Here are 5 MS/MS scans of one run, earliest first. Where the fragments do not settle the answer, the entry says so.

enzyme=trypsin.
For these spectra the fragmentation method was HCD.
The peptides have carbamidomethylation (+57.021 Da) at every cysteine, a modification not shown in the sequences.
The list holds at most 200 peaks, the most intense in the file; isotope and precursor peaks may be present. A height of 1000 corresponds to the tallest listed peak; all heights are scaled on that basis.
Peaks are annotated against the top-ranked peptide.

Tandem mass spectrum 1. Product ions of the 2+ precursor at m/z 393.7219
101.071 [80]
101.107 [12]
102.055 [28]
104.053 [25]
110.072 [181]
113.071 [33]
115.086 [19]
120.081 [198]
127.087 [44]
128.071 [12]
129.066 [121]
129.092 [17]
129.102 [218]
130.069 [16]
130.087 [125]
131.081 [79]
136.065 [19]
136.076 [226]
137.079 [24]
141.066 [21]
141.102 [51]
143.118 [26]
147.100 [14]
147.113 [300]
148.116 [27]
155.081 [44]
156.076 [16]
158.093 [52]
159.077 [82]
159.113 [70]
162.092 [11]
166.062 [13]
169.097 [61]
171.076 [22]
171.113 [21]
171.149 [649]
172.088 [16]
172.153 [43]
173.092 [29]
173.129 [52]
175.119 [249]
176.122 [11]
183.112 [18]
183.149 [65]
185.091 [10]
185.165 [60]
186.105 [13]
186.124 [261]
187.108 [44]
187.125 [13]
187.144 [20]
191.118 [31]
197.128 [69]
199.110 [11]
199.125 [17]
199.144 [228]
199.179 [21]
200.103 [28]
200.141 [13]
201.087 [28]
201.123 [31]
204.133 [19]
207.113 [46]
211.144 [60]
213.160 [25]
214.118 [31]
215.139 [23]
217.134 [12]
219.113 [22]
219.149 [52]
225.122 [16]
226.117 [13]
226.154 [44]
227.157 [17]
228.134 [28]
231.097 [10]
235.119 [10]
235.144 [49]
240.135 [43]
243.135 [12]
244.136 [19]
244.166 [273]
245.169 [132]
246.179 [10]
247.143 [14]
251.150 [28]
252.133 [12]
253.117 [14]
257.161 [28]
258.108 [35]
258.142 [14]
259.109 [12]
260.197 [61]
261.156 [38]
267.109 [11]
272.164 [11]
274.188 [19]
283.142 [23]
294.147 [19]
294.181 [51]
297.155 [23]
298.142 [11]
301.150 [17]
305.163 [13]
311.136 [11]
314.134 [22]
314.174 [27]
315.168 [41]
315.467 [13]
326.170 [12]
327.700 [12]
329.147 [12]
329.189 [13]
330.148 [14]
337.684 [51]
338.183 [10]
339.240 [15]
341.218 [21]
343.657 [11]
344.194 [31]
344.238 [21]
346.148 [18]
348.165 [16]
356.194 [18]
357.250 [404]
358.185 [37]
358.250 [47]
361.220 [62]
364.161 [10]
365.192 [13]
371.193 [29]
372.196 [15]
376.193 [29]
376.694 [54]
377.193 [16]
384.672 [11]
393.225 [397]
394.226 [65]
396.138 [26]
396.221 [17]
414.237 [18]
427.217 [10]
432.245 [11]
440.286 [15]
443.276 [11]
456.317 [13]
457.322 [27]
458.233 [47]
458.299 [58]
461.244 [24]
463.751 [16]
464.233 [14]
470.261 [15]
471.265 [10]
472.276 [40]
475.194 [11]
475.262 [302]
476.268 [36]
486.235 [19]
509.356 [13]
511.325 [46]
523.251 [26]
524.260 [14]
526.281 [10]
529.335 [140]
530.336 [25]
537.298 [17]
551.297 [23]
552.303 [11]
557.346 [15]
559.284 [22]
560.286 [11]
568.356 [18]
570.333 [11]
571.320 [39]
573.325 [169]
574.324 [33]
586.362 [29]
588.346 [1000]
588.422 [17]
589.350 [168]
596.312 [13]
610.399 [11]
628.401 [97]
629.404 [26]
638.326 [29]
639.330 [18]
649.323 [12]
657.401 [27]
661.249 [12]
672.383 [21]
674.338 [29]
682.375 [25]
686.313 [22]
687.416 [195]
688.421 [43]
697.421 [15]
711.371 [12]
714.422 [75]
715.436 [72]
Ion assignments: 147.113 is y1, 260.197 is y2, 357.250 is y3, 472.276 is y4, 573.325 is y5, 214.118 is b2, 315.168 is b3, 129.102 is y1-H2O, 130.087 is y1-NH3, 339.240 is y3-H2O, 297.155 is b3-H2O, 298.142 is b3-NH3, 186.124 is a2, 101.107 is immonium K, 148.116 is y1 iso1, 187.125 is a2 iso1, 358.250 is y3 iso1, 574.324 is y5 iso1
Proposed sequence: NVTDPIK (90%)
Modified residues: none; Molecular formula: C34H59N9O12
Another precursor seems to contribute: ASVATPLK, 2+, precursor 393.74. Ions: 159.077 is b2, 458.299 is y4, 529.335 is y5, 628.401 is y6, 715.436 is y7

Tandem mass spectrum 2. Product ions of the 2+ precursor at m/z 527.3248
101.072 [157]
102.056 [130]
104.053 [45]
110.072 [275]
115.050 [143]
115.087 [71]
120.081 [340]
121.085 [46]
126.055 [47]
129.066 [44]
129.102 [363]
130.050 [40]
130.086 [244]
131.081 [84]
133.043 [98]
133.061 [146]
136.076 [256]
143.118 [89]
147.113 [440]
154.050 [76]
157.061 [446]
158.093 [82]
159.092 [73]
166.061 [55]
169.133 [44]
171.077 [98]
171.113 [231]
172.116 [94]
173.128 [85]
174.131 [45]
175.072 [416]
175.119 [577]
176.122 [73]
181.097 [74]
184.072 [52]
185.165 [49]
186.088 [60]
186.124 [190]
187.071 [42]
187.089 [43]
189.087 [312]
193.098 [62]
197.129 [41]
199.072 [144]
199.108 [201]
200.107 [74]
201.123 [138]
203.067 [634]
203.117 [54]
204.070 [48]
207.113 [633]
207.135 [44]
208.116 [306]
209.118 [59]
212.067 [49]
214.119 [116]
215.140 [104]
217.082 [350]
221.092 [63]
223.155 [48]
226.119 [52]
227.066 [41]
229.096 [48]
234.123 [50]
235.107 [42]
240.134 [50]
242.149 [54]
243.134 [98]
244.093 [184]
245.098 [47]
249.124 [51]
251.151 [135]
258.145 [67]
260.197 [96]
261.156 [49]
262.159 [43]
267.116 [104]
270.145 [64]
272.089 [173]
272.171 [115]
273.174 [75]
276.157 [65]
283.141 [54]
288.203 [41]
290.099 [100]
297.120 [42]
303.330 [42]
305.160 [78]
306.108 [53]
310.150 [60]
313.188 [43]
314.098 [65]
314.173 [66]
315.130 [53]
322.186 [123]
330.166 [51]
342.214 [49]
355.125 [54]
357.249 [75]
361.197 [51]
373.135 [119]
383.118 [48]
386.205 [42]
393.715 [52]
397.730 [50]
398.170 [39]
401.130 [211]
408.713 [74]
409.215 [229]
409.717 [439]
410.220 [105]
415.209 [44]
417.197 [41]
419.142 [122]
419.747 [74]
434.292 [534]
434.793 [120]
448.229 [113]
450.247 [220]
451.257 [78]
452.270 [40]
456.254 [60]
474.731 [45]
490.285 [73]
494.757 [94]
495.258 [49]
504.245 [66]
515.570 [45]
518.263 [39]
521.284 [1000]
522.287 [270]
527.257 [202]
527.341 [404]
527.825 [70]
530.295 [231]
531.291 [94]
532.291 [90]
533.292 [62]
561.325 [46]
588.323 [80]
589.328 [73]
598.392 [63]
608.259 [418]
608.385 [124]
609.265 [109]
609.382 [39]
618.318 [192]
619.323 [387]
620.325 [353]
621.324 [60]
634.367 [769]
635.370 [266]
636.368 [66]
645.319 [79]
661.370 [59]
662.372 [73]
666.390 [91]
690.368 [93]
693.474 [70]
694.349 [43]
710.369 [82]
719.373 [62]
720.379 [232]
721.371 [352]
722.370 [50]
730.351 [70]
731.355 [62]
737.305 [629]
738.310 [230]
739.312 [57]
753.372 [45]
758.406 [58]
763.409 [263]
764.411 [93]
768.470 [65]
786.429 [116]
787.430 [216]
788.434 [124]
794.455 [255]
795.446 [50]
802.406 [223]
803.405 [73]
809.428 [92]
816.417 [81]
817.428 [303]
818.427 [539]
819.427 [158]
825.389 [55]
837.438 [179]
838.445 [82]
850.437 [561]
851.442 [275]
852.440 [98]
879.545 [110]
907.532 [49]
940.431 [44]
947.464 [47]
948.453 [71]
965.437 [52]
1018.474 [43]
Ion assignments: no ion series assigned
Proposed sequence: unknown

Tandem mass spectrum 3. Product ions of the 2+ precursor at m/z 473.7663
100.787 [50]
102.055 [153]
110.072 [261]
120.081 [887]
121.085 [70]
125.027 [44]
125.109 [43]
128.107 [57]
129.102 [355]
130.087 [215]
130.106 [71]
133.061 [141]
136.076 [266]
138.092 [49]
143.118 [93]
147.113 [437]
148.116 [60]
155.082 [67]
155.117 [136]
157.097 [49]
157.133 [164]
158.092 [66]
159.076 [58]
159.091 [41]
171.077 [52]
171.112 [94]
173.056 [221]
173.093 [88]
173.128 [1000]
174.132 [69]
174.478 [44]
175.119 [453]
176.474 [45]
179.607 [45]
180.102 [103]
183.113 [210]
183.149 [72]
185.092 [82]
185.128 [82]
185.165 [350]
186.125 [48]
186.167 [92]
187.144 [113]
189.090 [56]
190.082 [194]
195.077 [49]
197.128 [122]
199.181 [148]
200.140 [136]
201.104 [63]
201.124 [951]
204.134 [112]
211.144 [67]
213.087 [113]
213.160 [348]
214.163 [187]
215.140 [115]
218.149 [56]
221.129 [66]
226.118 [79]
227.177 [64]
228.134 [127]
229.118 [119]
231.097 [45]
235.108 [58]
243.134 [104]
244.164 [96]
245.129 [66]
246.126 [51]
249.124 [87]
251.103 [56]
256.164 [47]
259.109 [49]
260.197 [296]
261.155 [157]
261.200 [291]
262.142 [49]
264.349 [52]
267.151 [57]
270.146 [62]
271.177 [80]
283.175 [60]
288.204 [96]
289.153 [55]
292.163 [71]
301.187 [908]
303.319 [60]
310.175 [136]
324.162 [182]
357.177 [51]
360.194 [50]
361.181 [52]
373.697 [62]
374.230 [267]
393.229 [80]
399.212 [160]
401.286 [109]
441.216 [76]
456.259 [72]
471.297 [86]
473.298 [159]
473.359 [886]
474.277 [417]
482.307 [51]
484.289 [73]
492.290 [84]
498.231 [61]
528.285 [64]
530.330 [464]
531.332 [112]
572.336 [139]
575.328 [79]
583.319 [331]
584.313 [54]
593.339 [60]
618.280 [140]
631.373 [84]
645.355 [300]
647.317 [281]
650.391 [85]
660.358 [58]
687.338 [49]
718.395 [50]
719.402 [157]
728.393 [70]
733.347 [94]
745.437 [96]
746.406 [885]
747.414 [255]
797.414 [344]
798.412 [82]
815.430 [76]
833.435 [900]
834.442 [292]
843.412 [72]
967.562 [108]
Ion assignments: 175.119 is y1, 288.204 is y2, 401.286 is y3, 530.330 is y4, 645.355 is y5, 746.406 is y6, 833.435 is y7, 201.124 is b2, 158.092 is y1-NH3, 271.177 is y2-NH3, 728.393 is y6-H2O, 815.430 is y7-H2O, 183.113 is b2-H2O, 173.128 is a2, 102.055 is immonium E, 174.132 is a2 iso1, 531.332 is y4 iso1, 747.414 is y6 iso1, 834.442 is y7 iso1
Proposed sequence: LSTDELIR (99%)
Modified residues: none; Molecular formula: C40H71N11O15

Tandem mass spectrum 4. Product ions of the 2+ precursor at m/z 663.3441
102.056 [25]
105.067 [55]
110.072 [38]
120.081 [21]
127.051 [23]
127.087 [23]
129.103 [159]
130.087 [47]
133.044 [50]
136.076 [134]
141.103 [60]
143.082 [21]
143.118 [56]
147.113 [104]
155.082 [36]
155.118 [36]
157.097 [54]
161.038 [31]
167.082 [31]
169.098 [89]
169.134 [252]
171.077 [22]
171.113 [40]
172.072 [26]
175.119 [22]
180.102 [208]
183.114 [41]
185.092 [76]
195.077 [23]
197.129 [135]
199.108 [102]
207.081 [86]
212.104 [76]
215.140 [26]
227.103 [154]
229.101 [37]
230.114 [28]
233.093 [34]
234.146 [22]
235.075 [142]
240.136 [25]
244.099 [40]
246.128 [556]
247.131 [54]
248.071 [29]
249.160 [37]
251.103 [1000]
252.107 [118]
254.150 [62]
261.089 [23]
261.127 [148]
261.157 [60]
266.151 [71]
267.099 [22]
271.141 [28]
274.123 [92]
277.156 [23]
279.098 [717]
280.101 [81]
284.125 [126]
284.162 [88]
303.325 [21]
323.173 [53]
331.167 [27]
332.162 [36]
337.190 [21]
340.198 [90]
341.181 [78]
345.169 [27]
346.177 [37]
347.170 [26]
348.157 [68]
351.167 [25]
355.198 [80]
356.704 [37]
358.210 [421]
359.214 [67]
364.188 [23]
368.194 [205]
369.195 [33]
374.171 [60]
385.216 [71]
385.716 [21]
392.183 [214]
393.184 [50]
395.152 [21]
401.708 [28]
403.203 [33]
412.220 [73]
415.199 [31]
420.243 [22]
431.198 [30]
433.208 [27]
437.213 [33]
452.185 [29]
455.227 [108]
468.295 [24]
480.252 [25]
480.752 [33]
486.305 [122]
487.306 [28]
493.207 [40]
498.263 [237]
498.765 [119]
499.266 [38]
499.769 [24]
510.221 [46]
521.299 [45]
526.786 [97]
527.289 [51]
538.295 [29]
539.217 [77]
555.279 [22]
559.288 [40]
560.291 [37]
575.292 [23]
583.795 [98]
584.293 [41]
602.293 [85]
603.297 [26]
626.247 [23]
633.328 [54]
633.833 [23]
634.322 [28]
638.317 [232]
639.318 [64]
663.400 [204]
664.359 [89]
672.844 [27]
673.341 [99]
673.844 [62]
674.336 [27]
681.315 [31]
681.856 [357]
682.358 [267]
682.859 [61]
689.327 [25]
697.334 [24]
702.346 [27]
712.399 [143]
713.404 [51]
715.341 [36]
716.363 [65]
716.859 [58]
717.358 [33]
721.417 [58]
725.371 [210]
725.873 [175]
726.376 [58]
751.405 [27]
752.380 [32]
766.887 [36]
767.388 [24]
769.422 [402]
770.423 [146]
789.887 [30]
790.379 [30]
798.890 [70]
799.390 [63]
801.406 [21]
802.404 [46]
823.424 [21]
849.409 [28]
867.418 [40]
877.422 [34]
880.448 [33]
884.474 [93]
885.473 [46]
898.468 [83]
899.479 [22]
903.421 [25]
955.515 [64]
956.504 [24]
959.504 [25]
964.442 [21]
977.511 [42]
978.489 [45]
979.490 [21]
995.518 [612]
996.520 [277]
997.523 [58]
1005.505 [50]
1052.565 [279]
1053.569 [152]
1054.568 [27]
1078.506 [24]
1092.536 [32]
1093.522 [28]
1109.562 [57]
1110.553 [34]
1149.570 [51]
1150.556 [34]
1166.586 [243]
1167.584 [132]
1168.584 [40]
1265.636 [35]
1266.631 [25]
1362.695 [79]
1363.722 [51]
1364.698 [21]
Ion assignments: no ion series assigned
Proposed sequence: no reliable match

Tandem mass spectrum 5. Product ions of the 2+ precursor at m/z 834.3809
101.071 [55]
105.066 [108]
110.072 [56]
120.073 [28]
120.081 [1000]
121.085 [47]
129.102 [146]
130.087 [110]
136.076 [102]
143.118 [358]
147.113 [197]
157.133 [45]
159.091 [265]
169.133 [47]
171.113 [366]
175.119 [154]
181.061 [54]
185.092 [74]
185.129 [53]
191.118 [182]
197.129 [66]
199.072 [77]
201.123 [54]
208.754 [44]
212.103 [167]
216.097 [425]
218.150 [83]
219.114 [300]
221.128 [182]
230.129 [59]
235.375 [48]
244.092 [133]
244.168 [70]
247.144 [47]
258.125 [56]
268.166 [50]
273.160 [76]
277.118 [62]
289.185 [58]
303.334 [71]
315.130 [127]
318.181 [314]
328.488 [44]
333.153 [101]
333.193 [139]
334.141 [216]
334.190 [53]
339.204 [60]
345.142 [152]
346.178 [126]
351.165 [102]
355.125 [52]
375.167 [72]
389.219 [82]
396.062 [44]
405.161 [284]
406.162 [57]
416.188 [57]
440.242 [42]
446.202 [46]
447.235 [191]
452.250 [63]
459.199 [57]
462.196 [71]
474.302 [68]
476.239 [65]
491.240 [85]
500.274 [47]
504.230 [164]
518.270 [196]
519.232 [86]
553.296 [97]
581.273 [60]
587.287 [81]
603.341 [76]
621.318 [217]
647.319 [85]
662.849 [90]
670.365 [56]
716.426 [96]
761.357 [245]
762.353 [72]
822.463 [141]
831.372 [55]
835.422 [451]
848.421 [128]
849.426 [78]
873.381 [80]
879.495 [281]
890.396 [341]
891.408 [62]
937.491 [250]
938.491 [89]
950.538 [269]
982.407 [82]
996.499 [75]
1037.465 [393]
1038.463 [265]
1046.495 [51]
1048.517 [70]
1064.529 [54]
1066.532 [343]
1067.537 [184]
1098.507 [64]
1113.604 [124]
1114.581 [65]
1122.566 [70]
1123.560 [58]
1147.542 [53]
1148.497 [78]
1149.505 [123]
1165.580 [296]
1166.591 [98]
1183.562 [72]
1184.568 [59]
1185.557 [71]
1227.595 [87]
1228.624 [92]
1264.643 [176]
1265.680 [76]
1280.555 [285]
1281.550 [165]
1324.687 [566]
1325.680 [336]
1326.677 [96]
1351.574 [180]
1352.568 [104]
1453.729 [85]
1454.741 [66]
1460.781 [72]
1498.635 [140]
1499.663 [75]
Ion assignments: no ion series assigned
Proposed sequence: no reliable match